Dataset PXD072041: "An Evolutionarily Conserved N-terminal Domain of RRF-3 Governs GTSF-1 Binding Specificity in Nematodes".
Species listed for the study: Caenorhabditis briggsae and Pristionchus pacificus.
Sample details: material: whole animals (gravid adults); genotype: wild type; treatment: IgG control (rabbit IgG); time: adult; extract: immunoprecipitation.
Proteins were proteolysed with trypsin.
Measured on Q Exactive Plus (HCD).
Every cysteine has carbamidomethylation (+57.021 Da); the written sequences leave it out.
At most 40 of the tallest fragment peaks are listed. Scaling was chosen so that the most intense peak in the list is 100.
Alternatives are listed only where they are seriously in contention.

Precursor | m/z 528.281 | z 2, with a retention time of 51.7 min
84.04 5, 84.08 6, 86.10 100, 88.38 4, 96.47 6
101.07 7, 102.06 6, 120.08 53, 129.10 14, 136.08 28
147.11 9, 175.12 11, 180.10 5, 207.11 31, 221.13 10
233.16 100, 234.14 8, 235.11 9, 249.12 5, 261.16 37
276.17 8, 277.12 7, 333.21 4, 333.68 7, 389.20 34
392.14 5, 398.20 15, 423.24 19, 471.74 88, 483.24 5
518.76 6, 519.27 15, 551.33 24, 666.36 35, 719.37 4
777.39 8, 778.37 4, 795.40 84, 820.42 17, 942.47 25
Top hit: LFEDKFTR
Match probability: 0.99
Formula: C49H74N12O14
Calculated monoisotopic mass: 1054.5447 Da
Bond coverage: 7 of 7
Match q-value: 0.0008
Observed mass: 1054.547 Da
Order not shown by the fragments: none
Assigned peaks: imm. E-18 (84.04); imm. K-17 (84.08); imm. L/I (86.10); imm. E (102.06); imm. F (120.08); y1 (175.12); internal-FT-28 (221.13); a2 (233.16); internal-FT (249.12); b2 (261.16); y2 (276.17); internal-FE (277.12); y5(2+) (333.68); y6-18(2+) (389.20); internal-FED (392.14); y6(2+) (398.20); y3 (423.24); y7(2+) (471.74); precursor-18(2+) (519.27); y4 (551.33); y5 (666.36); y6-18 (777.39); y6-17 (778.37); y6 (795.40); y7 (942.47)